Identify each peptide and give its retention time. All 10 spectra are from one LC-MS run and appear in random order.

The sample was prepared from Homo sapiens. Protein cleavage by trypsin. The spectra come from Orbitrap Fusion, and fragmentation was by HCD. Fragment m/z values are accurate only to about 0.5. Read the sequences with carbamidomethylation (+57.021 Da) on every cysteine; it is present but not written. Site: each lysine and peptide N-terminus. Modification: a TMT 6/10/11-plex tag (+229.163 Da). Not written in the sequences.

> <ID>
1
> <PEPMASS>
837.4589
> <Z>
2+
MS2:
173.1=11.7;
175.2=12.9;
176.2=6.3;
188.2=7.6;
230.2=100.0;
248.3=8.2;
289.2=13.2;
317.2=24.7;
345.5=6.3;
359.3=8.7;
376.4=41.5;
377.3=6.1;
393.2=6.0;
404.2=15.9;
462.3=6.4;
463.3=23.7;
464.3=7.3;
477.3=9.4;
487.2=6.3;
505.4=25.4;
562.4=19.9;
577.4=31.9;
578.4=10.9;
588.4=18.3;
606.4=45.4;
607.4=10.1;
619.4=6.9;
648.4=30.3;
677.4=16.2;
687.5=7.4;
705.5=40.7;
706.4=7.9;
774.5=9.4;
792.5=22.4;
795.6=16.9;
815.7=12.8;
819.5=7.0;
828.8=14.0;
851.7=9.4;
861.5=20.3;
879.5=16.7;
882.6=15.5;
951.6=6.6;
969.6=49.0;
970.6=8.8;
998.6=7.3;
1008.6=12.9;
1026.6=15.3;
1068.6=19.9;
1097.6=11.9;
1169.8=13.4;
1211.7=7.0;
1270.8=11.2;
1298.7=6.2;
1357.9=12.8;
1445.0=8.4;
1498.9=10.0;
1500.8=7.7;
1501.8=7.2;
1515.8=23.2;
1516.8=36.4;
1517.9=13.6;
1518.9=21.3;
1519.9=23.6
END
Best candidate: SSTTVSSFANSK (99%)
Labelled peaks: [(289.2, "a1"), (317.2, "b1"), (359.3, "y1-NH3"), (376.4, "y1"), (377.3, "y1 iso1"), (404.2, "b2"), (463.3, "y2"), (464.3, "y2 iso1"), (477.3, "a3"), (487.2, "b3-H2O"), (505.4, "b3"), (577.4, "y3"), (578.4, "y3 iso1"), (588.4, "b4-H2O"), (606.4, "b4"), (607.4, "b4 iso1"), (648.4, "y4"), (677.4, "a5"), (687.5, "b5-H2O"), (705.5, "b5"), (706.4, "b5 iso1"), (774.5, "b6-H2O"), (792.5, "b6"), (795.6, "y5"), (828.8, "parent-H2O^2"), (861.5, "b7-H2O"), (879.5, "b7"), (882.6, "y6"), (951.6, "y7-H2O"), (969.6, "y7"), (970.6, "y7 iso1"), (998.6, "a8"), (1008.6, "b8-H2O"), (1026.6, "b8"), (1068.6, "y8"), (1097.6, "b9"), (1169.8, "y9"), (1211.7, "b10"), (1270.8, "y10"), (1298.7, "b11"), (1357.9, "y11")]
RT (min): 35.5

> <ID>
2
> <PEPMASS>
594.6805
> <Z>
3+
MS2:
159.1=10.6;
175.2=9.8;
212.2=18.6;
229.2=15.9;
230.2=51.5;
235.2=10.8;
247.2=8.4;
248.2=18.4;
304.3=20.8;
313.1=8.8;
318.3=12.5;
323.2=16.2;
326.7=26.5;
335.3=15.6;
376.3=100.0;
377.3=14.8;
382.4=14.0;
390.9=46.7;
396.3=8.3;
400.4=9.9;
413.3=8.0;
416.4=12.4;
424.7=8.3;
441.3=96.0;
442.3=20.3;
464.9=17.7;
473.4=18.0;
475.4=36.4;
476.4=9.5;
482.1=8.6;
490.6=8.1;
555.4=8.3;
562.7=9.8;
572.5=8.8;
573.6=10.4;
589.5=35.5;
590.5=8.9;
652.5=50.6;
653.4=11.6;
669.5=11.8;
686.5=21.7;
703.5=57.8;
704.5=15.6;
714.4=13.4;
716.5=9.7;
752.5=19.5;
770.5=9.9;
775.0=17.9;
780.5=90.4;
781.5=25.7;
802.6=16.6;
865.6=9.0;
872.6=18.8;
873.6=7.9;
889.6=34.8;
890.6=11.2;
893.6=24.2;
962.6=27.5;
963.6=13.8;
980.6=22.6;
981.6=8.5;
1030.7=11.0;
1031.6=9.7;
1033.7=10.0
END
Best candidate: PNPNQISVNNVK (99%)
Labelled peaks: [(376.3, "y1"), (377.3, "y1 iso1"), (390.9, "b5^2"), (413.3, "a2"), (441.3, "b2"), (442.3, "b2 iso1"), (475.4, "y2"), (476.4, "y2 iso1"), (589.5, "y3"), (590.5, "y3 iso1"), (652.5, "b4"), (653.4, "b4 iso1"), (686.5, "y4-NH3"), (703.5, "y4"), (704.5, "y4 iso1"), (780.5, "b5"), (781.5, "b5 iso1"), (802.6, "y5"), (872.6, "y6-NH3"), (873.6, "y6-NH3 iso1"), (889.6, "y6"), (890.6, "y6 iso1"), (893.6, "b6"), (962.6, "b7-H2O"), (963.6, "b7-H2O iso1"), (980.6, "b7"), (981.6, "b7 iso1")]
RT (min): 46.0

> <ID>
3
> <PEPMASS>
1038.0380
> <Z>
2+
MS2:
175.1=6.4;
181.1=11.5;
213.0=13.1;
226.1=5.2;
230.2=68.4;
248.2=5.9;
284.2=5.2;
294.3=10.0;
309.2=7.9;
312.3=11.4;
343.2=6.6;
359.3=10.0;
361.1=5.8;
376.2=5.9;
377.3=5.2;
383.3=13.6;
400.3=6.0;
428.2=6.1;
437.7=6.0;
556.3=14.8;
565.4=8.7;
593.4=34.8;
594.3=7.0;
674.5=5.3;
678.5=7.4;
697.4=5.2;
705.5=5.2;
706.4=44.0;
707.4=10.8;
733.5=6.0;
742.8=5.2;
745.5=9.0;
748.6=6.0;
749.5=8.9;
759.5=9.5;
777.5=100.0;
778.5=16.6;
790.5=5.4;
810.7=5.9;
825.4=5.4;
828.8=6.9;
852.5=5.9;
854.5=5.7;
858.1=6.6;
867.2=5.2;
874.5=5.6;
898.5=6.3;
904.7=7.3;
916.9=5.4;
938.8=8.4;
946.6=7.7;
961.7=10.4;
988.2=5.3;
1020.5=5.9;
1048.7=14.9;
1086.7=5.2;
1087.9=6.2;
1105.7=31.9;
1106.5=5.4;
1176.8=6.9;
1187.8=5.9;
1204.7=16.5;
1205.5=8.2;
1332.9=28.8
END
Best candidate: ESFLAPSSGVQPTLAMPN (99%)
Labelled peaks: [(230.2, "y2"), (343.2, "y3-H2O"), (359.3, "b1"), (361.1, "y3"), (565.4, "a3"), (593.4, "b3"), (594.3, "b3 iso1"), (678.5, "a4"), (706.4, "b4"), (707.4, "b4 iso1"), (749.5, "a5"), (759.5, "b5-H2O"), (777.5, "b5"), (778.5, "b5 iso1"), (854.5, "y8-NH3"), (874.5, "b6"), (961.7, "b7"), (1048.7, "b8"), (1105.7, "b9"), (1106.5, "b9 iso1"), (1176.8, "a10"), (1204.7, "b10"), (1332.9, "b11")]
RT (min): 113.2

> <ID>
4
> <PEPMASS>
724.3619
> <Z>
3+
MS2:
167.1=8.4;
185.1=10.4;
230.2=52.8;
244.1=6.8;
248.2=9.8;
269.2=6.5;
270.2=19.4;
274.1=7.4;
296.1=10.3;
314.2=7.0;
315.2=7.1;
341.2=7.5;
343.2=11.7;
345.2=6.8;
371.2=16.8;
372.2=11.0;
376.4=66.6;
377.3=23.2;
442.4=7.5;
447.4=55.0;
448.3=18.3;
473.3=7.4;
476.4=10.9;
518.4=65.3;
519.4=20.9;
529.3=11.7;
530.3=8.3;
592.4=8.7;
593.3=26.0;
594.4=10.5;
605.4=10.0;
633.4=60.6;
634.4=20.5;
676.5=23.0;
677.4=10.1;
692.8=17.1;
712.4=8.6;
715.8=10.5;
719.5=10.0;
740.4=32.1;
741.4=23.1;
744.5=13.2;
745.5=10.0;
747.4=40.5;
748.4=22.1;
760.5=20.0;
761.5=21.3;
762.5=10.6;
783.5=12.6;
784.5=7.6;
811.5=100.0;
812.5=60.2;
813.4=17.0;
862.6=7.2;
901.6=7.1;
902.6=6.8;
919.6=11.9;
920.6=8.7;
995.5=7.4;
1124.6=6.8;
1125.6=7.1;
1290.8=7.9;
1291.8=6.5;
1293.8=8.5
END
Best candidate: SM[+15.9949]EFAPSEGAGTQDAAK (99%)
Labelled peaks: [(376.4, "y1"), (377.3, "y1 iso1"), (447.4, "y2"), (448.3, "y2 iso1"), (518.4, "y3"), (519.4, "y3 iso1"), (593.3, "b3"), (594.4, "b3 iso1"), (633.4, "y4"), (634.4, "y4 iso1"), (712.4, "a4"), (740.4, "b4"), (744.5, "y5-NH3"), (761.5, "y5"), (762.5, "y5 iso1"), (783.5, "a5"), (811.5, "b5"), (812.5, "b5 iso1"), (862.6, "y6"), (901.6, "y7-H2O"), (919.6, "y7"), (920.6, "y7 iso1"), (995.5, "b7"), (1124.6, "b8")]
RT (min): 37.2

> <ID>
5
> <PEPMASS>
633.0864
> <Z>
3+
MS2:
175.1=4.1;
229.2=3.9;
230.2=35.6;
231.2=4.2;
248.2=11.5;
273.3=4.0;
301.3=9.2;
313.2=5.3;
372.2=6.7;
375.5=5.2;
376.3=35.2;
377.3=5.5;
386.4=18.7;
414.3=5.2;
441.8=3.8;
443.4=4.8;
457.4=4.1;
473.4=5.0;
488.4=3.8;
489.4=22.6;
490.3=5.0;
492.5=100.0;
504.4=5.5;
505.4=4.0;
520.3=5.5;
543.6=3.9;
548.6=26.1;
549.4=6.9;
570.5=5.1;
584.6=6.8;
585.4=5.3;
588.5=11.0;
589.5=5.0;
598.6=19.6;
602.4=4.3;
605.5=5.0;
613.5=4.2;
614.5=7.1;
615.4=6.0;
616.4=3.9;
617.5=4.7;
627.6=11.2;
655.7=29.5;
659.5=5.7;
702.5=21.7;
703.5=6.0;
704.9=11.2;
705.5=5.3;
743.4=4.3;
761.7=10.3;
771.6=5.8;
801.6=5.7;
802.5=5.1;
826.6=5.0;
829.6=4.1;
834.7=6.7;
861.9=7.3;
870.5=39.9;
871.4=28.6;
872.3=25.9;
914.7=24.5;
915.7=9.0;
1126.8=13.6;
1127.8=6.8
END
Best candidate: ALKPDLVNVIK (99%)
Labelled peaks: [(273.3, "a1"), (301.3, "b1"), (376.3, "y1"), (377.3, "y1 iso1"), (386.4, "b3^2 or a2"), (414.3, "b2"), (489.4, "y2"), (490.3, "y2 iso1"), (492.5, "b5^2"), (570.5, "y3-H2O"), (588.5, "y3"), (598.6, "b7^2"), (655.7, "b8^2"), (702.5, "y4"), (703.5, "y4 iso1"), (704.9, "b9^2"), (761.7, "b10^2"), (771.6, "b3"), (801.6, "y5"), (914.7, "y6"), (915.7, "y6 iso1"), (1126.8, "y8"), (1127.8, "y8 iso1")]
RT (min): 78.1

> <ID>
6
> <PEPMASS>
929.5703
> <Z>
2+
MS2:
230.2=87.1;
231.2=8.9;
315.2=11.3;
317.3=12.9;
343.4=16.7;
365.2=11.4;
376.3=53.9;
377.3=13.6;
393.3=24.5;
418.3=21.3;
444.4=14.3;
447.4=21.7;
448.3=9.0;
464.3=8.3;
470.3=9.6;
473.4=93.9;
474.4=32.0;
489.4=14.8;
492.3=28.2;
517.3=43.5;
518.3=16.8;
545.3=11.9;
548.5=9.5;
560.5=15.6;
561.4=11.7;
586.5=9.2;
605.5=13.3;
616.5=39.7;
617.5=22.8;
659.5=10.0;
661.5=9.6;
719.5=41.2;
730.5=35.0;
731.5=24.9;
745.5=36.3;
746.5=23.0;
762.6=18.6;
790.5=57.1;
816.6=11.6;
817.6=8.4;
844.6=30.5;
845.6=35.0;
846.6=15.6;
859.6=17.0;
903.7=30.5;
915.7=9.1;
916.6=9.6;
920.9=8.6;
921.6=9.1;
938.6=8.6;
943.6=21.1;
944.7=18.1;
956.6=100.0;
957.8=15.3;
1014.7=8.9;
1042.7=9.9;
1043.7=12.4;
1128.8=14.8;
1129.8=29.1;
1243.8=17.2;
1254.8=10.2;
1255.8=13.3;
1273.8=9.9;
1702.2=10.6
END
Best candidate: LTTAEVVVTEIPK (99%)
Labelled peaks: [(315.2, "a1"), (343.4, "b1"), (376.3, "y1"), (377.3, "y1 iso1"), (444.4, "b2"), (473.4, "y2"), (474.4, "y2 iso1"), (517.3, "a3"), (545.3, "b3"), (548.5, "y8-H2O^2"), (586.5, "y3"), (616.5, "b4"), (745.5, "b5"), (816.6, "y5"), (844.6, "b6"), (915.7, "y6"), (920.9, "parent-H2O^2"), (943.6, "b7"), (1014.7, "y7"), (1042.7, "b8"), (1254.8, "b10-H2O")]
RT (min): 94.8

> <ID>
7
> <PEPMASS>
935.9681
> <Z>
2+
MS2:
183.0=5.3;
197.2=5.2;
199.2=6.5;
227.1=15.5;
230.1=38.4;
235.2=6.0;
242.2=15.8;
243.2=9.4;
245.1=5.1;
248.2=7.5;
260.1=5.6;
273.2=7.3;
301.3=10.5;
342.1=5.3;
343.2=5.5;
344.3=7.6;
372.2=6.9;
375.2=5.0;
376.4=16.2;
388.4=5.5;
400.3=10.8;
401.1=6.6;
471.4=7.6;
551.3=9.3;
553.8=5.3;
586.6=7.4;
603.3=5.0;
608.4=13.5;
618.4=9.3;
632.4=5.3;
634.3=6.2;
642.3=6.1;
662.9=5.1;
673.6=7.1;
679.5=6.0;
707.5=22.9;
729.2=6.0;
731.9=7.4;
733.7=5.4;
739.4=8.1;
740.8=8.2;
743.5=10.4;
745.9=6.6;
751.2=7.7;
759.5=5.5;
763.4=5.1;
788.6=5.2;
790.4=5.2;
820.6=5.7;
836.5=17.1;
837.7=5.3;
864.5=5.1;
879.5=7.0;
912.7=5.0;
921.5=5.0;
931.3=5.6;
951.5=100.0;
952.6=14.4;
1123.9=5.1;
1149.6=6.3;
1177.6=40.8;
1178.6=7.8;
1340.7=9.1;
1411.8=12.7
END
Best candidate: ASYGVEDPEYAVTQL (99%)
Labelled peaks: [(242.2, "y2-H2O"), (260.1, "y2"), (273.2, "a1"), (301.3, "b1"), (344.3, "y3-NH3"), (388.4, "b2"), (551.3, "b3"), (608.4, "b4"), (679.5, "a5"), (707.5, "b5"), (836.5, "b6"), (837.7, "b6 iso1"), (951.5, "b7"), (952.6, "b7 iso1"), (1149.6, "a9"), (1177.6, "b9"), (1178.6, "b9 iso1"), (1340.7, "b10"), (1411.8, "b11")]
RT (min): 103.1

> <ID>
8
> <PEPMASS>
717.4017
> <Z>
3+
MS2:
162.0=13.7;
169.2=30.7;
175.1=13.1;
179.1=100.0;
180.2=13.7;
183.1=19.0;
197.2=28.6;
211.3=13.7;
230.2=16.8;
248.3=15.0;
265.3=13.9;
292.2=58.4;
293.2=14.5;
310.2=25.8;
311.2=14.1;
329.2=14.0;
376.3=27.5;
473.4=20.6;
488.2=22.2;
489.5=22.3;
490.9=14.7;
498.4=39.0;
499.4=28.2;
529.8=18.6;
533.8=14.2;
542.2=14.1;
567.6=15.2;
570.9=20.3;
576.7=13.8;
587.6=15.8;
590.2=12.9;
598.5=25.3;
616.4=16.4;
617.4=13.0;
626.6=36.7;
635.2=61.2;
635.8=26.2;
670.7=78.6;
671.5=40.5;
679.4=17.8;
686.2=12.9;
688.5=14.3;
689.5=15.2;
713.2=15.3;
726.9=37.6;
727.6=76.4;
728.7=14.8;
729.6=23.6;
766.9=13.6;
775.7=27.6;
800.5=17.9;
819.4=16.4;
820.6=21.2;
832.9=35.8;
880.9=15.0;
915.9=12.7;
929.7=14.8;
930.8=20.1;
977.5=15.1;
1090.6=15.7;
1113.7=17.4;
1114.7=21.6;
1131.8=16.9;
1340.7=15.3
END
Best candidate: VTWLAETTHALPIPVIC (99%)
Labelled peaks: [(179.1, "y1"), (292.2, "y2"), (329.2, "b1"), (488.2, "y4"), (616.4, "b3"), (635.2, "b9^2"), (670.7, "b10^2"), (726.9, "b11^2"), (729.6, "b4"), (775.7, "b12^2"), (800.5, "b5"), (880.9, "b14^2"), (929.7, "b6"), (1113.7, "b8-H2O"), (1131.8, "b8")]
RT (min): 149.5

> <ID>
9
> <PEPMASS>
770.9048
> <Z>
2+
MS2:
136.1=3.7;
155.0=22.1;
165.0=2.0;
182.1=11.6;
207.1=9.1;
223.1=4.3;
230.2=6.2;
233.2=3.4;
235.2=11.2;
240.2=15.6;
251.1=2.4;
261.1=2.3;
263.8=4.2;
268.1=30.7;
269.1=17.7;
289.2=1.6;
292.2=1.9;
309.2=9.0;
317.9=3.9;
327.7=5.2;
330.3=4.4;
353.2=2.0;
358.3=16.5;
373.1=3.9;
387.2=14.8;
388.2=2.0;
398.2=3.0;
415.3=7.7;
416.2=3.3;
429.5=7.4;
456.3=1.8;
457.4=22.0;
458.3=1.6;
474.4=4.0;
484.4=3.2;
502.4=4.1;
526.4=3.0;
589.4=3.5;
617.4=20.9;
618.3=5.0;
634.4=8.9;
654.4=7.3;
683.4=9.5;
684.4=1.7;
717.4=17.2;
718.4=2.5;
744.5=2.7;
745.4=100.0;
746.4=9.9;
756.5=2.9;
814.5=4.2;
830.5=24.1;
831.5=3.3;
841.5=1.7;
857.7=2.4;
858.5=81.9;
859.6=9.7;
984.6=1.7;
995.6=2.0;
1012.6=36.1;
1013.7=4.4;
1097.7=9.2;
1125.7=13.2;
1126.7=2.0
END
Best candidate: QVCQLPGLFSY (99%)
Labelled peaks: [(136.1, "Imm-Y"), (182.1, "y1"), (251.1, "y2-H2O"), (330.3, "a1"), (358.3, "b1"), (398.2, "y3-H2O"), (416.2, "y3"), (457.4, "b2"), (458.3, "b2 iso1"), (589.4, "a3"), (617.4, "b3"), (618.3, "b3 iso1"), (683.4, "y6"), (684.4, "y6 iso1"), (717.4, "a4"), (745.4, "b4"), (746.4, "b4 iso1"), (830.5, "a5"), (841.5, "b5-NH3"), (858.5, "b5"), (859.6, "b5 iso1"), (995.6, "b7-NH3"), (1012.6, "b7"), (1013.7, "b7 iso1"), (1097.7, "a8"), (1125.7, "b8"), (1126.7, "b8 iso1")]
RT (min): 119.0

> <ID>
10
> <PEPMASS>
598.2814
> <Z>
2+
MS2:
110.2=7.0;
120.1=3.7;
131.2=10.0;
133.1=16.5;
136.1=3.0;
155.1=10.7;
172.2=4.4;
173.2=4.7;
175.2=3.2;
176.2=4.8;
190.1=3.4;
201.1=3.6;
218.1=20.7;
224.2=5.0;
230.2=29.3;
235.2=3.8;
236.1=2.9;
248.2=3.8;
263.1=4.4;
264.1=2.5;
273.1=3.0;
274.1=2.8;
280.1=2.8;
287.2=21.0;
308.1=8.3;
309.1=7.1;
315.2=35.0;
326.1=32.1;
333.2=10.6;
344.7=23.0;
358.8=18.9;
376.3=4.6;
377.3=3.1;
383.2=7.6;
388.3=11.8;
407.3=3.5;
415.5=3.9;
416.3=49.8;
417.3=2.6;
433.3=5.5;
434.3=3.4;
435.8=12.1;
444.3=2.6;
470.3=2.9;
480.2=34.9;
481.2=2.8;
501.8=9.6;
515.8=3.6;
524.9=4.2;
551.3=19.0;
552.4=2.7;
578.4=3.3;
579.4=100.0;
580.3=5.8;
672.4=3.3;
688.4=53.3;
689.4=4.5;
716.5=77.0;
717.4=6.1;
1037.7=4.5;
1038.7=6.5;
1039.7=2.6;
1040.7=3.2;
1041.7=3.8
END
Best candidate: WYHPGCF (98%)
Labelled peaks: [(110.2, "Imm-H"), (120.1, "Imm-F"), (136.1, "Imm-Y"), (308.1, "y2-H2O"), (326.1, "y2"), (383.2, "y3"), (388.3, "a1"), (416.3, "b1"), (417.3, "b1 iso1"), (435.8, "b5^2"), (480.2, "y4"), (481.2, "y4 iso1"), (551.3, "a2"), (579.4, "b2"), (580.3, "b2 iso1"), (688.4, "a3"), (716.5, "b3"), (717.4, "b3 iso1")]
RT (min): 59.8